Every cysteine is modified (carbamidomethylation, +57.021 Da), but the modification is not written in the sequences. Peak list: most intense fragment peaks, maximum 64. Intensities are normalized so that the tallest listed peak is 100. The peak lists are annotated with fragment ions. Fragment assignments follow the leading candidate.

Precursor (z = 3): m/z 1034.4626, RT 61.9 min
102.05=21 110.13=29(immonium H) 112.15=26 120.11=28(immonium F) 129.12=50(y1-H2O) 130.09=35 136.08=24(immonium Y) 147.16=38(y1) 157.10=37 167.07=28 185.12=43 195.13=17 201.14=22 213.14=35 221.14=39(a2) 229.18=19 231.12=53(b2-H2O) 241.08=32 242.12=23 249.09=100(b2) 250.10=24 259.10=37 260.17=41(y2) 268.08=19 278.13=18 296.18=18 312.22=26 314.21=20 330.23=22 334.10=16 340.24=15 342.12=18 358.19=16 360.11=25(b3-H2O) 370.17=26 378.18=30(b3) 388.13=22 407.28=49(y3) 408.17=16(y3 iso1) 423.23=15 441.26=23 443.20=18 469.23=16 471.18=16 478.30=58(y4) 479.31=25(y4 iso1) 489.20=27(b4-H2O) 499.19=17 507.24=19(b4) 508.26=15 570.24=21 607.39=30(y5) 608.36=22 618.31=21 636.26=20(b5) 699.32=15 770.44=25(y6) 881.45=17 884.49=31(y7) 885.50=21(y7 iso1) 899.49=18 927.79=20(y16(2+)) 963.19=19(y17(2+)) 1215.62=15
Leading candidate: M(+15.99)TEEEVETVLAGHEDSNGCINYEAFLK - 99%
Mods: oxidation on M1
Chemical formula: C131H201N33O50S2
Calculated mass: 3100.3641 Da
Share of listed intensity explained: 48%
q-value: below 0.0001
Source protein: Myosin light chain 6B (Myl6b, Q8CI43)
Precursor neutral mass: 3100.366 Da
Stretches of unproven order: M1-T2, V6-L10, G12-I20

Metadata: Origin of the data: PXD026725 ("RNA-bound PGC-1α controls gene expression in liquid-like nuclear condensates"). Species of origin: Mus musculus. Digestion protease: trypsin. Expect fragment mass errors of up to 0.5 m/z.